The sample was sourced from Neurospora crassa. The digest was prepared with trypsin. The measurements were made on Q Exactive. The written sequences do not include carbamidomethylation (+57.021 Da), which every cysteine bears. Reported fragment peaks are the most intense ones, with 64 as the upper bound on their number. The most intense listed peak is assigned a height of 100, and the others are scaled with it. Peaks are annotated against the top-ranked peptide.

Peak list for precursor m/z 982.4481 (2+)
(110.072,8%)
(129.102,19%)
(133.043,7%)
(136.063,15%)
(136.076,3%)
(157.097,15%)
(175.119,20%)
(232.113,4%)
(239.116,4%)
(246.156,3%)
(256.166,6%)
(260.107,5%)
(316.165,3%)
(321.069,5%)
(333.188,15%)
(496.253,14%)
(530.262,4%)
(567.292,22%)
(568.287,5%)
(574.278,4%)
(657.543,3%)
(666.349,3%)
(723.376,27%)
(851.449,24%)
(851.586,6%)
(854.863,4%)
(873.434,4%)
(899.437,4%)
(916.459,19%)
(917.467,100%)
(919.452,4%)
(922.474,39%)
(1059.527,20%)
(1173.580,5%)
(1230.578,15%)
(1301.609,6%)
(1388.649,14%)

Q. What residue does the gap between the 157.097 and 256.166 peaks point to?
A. For a gap of 99.069, the match is valine (V), with residue mass 99.068.

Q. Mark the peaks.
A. 175.12 is y1, 246.16 is y2, 333.19 is y3, 496.25 is y4, 567.29 is y5, 666.35 is y6, 723.38 is y7, 851.45 is y8, 922.47 is y9, 1059.53 is y10, 530.26 is y10++, 1173.58 is y11, 1230.58 is y12, 1301.61 is y13, 1388.65 is y14, 854.86 is y16++, 157.10 is b2, 256.17 is b3, 316.17 is y3-NH3, 129.10 is a2, 232.11 is int. VC-CO, 260.11 is int. VC, 321.07 is int. CC, 110.07 is imm(H), 133.04 is imm(C(cam)), 136.08 is imm(Y)

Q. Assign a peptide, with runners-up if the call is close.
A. GVVCCSAGNHAQGVAYSAR
Match confidence: 99%
Other possibilities: n/a